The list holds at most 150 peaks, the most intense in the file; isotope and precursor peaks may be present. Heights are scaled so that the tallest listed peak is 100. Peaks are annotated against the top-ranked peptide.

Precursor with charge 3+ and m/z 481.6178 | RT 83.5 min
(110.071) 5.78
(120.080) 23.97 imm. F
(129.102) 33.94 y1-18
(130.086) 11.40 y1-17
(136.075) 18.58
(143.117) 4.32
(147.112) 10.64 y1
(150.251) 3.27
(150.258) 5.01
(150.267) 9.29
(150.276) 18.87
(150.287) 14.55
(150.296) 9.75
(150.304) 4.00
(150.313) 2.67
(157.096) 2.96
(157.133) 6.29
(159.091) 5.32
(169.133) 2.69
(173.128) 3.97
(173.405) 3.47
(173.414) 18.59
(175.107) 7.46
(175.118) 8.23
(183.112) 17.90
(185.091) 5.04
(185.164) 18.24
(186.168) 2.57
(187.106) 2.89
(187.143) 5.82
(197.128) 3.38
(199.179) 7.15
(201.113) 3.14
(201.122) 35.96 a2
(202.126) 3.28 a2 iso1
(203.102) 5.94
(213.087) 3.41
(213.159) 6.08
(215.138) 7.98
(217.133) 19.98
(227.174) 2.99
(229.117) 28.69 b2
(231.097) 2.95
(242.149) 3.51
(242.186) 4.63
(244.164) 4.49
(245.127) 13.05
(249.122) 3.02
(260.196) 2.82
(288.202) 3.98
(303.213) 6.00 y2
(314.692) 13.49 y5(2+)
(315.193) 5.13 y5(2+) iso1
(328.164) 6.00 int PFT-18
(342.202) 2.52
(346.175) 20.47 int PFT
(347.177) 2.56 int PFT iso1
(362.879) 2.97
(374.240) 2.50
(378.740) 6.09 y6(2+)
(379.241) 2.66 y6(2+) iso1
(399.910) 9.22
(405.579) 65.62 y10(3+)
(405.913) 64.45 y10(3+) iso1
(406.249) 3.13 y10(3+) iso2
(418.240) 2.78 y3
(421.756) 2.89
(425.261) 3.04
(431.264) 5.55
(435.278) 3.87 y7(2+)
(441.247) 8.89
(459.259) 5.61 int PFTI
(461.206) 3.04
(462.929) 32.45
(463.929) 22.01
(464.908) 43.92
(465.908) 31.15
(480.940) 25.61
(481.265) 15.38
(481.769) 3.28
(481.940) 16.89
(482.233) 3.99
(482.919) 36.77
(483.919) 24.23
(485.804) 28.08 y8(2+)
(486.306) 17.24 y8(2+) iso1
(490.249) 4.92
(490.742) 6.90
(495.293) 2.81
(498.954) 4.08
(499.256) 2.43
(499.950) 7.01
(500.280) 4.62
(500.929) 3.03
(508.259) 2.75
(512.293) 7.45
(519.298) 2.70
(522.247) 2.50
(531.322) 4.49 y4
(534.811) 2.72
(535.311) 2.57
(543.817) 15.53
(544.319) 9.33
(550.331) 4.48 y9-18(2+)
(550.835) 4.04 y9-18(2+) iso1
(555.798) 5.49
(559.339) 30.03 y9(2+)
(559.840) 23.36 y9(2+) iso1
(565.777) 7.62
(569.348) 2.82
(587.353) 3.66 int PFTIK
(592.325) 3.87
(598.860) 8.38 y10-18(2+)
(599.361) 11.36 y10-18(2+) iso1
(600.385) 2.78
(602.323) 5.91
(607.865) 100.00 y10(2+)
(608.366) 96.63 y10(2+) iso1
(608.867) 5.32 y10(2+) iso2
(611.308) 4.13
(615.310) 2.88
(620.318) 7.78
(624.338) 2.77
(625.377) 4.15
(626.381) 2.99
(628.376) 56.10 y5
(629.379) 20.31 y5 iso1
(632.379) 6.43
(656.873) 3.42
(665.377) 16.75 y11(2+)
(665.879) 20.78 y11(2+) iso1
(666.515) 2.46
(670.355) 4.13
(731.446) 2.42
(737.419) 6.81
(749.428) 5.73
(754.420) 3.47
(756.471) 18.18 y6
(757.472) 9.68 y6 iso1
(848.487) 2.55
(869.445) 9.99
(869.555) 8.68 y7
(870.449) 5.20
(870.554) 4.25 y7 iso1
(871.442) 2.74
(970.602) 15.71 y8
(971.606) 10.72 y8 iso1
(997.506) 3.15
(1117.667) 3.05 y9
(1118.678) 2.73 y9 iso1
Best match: LDPFTIKPLDRK
Probability: 99%
Molecular formula: C67H111N17O18
Theoretical neutral mass: 1441.8293 Da
Share of listed intensity explained: 53%
Backbone bonds with an ion: 11 of 11
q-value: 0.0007
Source protein: Transketolase (TKT, P29401)
Species: Homo sapiens
Measured neutral mass: 1441.832 Da
Order taken from the database: none

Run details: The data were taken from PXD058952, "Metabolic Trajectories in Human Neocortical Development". The sample was obtained from Homo sapiens. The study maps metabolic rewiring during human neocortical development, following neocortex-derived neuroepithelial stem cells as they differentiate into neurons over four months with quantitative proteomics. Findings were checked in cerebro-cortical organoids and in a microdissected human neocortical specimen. Enzyme used for proteolysis: trypsin. Measured on Orbitrap Fusion (HCD).